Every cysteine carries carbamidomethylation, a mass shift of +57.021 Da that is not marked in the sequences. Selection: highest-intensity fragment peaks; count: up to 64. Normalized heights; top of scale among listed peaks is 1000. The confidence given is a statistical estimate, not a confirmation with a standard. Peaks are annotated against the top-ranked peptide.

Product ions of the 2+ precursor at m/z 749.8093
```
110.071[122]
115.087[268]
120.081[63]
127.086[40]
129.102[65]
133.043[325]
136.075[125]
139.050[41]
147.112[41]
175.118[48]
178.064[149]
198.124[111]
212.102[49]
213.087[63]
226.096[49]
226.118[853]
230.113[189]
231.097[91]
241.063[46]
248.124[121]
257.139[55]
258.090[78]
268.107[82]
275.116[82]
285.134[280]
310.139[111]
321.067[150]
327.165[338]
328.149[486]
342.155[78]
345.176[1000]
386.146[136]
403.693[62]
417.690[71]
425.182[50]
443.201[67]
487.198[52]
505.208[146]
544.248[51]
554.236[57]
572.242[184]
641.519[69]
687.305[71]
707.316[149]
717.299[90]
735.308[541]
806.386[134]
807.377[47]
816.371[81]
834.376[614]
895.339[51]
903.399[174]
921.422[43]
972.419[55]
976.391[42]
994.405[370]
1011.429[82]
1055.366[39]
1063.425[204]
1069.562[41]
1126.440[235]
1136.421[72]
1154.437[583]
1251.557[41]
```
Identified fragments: imm H 110.07 | imm F 120.08 | imm C(cam) 133.04 | imm Y 136.08 | int PQ-CO 198.12 | int PQ 226.12 | y2-H2O 230.11 | y2-NH3 231.10 | y2 248.12 | a2 257.14 | int CP 258.09 | b2 285.13 | int CC 321.07 | y3-H2O 327.17 | y3-NH3 328.15 | b3 342.16 | y3 345.18 | int CPQ 386.15 | b7^2 417.69 | b4 443.20 | y4-H2O 487.20 | y4 505.21 | a5 544.25 | b5-H2O 554.24 | b5 572.24 | a6 707.32 | b6-H2O 717.30 | b6 735.31 | a7 806.39 | b7-H2O 816.37 | b7 834.38 | b8-H2O 976.39 | b8 994.41 | a9 1126.44 | b9-H2O 1136.42 | b9 1154.44
Likeliest peptide: FHGTEYVCCPQT - 0.99
Molecular formula: C64H91N17O21S2; Calculated mass: 1497.6017 Da; Precursor mass error: +1.6 ppm; Intensity explained: 79%; Bond coverage: 9 of 11; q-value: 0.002; From protein: Amyloid beta precursor like protein 2 (APLP2, A0A8C0M5I6); Residues: 195-206; Observed mass: 1497.604 Da

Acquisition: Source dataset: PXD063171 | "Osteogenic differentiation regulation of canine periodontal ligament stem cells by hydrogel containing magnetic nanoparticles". Organism(s): Canis lupus lupus. Sample details: material: periodontal ligament stem cells. The proteins had been digested by trypsin. Spectra were acquired on Q Exactive.